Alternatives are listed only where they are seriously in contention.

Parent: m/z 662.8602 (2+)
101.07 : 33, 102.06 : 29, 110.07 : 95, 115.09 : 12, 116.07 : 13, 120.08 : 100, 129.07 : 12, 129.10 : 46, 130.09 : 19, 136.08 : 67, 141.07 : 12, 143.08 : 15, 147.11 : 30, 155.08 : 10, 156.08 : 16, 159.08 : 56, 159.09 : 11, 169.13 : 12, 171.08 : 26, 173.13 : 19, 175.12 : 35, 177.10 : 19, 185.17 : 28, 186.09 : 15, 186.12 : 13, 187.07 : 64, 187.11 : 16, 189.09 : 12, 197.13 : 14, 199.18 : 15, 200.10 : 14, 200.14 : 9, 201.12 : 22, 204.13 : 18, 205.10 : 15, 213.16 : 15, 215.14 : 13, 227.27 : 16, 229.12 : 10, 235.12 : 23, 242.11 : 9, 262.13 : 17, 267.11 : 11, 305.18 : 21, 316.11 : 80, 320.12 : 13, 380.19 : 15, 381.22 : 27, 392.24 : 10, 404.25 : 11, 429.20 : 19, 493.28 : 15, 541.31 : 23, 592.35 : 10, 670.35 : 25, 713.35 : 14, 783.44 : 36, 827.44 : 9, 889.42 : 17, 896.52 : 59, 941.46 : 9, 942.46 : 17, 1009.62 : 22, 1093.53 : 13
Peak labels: y1 +K (147.11) | y2 +G (204.13) | y3 +T (305.18) | y4 +V (404.25) | y5 +H (541.31) | y6 +E (670.35) | y7 +L (783.44) | y8 +L (896.52) | y9 +I (1009.62) | b2 +DA (187.07) | b3 +E (316.11) | b4 +I (429.20) | y1-H2O (129.10) | y1-NH3 (130.09) | y2-H2O (186.12) | y2-NH3 (187.11) | a2 (159.08) | internal-LEH (380.19) | internal-LLEH (493.28) | imm(E) (102.06) | imm(H) (110.07)
Best candidate: DAEILLEHVTGK
Certainty: confident, 99%
Modifications: none
Theoretical neutral mass: 1323.7034 Da
Error: +1.8 ppm
Matched intensity: 47%
Backbone bonds with an ion: 10 of 11
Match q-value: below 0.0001
Neutral mass: 1323.706 Da
Stretches of unproven order: D1-A2

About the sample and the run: The protein sample was treated with trypsin for digestion. Precursor fragmentation: HCD.